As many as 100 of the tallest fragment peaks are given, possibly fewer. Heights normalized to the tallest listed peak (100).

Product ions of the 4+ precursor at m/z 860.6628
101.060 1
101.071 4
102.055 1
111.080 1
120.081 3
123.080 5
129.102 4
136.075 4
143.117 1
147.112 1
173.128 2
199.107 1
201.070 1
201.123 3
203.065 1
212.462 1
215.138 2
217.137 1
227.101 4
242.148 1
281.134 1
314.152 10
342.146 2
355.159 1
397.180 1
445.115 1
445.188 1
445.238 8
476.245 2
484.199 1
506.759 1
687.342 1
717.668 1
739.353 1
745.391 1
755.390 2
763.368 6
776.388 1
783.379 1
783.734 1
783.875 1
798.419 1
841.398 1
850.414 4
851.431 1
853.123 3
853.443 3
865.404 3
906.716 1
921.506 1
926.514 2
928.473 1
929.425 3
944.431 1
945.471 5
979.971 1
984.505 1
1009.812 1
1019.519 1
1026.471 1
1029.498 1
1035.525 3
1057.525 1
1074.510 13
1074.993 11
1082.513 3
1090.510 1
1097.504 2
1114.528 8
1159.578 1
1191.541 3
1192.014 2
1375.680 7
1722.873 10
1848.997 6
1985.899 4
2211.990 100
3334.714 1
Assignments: {"763.368": "y(7)", "783.379": "y(13)²⁺", "929.425": "y(15)²⁺", "1985.899": "y(16)", "2211.990": "y(18)", "1191.541": "y(20)²⁺", "687.342": "b(6)", "944.431": "b(8)", "1057.525": "b(9)", "1114.528": "b(10)", "342.146": "b(3)-H2O", "1097.504": "b(10)-NH3", "217.137": "a(2)", "199.107": "internal PE-CO", "227.101": "internal PE", "242.148": "internal QL", "355.159": "internal PEQ", "484.199": "internal PEQE", "101.071": "immonium Q", "102.055": "immonium E", "120.081": "immonium F", "136.075": "immonium Y", "783.875": "y(13)²⁺ M+1"}
Interpretation: LMDLDVEQLGIPEQEYSC(+57.02)VIK(+68.03)M(+15.99)PSGEFAR with an M+1 precursor
Probability: 40%
Observed mass: 3438.622 Da (M+1 peak)

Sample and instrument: Species listed for the study: Homo sapiens and Mus musculus. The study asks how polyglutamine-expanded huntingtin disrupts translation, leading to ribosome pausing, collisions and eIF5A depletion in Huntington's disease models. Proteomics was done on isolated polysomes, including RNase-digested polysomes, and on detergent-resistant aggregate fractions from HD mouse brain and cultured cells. Experimental condition: method: HCD, Orbitrap MS/MS peak list (MaxQuant). Enzymatic digestion was performed using trypsin. The software merged each recognised isotope cluster into one peak at charge 1.